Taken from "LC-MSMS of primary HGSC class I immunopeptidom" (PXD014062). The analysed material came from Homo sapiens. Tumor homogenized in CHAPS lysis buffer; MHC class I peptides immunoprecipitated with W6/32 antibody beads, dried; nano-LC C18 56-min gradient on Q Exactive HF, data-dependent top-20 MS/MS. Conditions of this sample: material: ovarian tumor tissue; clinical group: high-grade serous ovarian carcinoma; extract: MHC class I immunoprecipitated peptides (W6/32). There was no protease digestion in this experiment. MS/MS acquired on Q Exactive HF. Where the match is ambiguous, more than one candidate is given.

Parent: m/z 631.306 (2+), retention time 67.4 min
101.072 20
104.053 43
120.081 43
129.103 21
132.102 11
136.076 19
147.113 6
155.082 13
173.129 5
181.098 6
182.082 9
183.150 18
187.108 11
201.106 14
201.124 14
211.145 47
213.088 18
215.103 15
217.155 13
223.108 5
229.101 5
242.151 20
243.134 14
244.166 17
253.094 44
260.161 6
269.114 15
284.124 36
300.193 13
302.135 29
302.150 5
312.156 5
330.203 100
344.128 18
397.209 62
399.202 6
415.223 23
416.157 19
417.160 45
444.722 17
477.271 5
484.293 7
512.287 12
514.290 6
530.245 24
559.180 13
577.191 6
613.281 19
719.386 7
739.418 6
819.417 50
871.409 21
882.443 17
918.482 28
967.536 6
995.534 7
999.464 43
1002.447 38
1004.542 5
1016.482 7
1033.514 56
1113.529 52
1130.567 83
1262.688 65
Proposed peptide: MPDVGRSMQQL
ID confidence: 0.98
Mods: none; Chemical formula: C51H88N16O17S2; Calculated monoisotopic mass: 1260.5955 Da; Bonds covered: 6 of 10; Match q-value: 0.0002; Source protein: Probable E3 ubiquitin-protein ligase HERC4 (HERC4, Q5GLZ8); Protein positions: 838-848; Species: Homo sapiens; Observed mass: 1260.597 Da; Residues the ladder does not order: G5-Q9
Annotation: 101.072: immonium Q, 104.053: immonium M, 132.102: y(1), 201.106: a(2), 229.101: b(2), 242.151: y(2)-H2O, 243.134: y(2)-NH3, 260.161: y(2), 312.156: internal PDV, 344.128: b(3), 819.417: y(7), 918.482: y(8), 1002.447: b(9), 1016.482: y(9)-NH3, 1033.514: y(9), 1113.529: y(10)-NH3, 1130.567: y(10)